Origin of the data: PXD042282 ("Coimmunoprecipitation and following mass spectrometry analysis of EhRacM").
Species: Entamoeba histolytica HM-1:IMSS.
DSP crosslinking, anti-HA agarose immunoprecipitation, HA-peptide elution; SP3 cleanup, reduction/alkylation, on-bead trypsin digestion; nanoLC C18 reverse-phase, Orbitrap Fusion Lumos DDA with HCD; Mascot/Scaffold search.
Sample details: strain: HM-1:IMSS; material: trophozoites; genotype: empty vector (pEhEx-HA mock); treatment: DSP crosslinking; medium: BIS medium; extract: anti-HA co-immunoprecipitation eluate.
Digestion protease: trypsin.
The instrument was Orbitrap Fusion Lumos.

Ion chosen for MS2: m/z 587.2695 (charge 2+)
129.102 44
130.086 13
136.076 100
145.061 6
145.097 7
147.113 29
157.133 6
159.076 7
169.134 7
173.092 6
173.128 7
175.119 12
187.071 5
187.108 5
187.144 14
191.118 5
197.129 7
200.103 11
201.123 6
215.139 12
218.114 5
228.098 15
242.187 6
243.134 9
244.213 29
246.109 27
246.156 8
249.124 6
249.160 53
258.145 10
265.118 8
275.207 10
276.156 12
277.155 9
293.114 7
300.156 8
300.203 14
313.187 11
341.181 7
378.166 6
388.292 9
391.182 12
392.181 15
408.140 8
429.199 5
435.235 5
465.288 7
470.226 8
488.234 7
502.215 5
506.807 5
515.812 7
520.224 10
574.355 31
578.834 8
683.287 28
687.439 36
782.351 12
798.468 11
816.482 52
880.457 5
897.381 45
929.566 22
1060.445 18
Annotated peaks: 147.113 = y1 +K | 276.156 = y2 +E | 391.182 = y3 +D | 520.224 = y4 +E | 683.287 = y5 +Y | 782.351 = y6 +V | 897.381 = y7 +D | 1060.445 = y8 +Y | 277.155 = b2 +LY | 392.181 = b3 +D | 129.102 = y1-H2O | 130.086 = y1-NH3 | 258.145 = y2-H2O | 502.215 = y4-H2O | 249.160 = a2 | 378.166 = int. YDV | 408.140 = int. YED | 136.076 = imm. Y
Rank 1: LYDVYEDEK, almost certain
Mods: none
Molecular formula: C53H76N10O20
Error: +0.6 ppm
Matched intensity: 46%
Protein match: Protein kinase, putative (EHI_053060, C4M3C4)
Location: 213-221
Protein's organism: Entamoeba histolytica
Order not fixed by the main ion series: none
Further peaks fit a co-eluting peptide: SGTLEIGELKK [z=2] - 145.061 = b2 | 246.109 = b3 | 275.207 = y2 | 388.292 = y3 | 488.234 = b5 | 574.355 = y5 | 687.439 = y6 | 816.482 = y7 | 929.566 = y8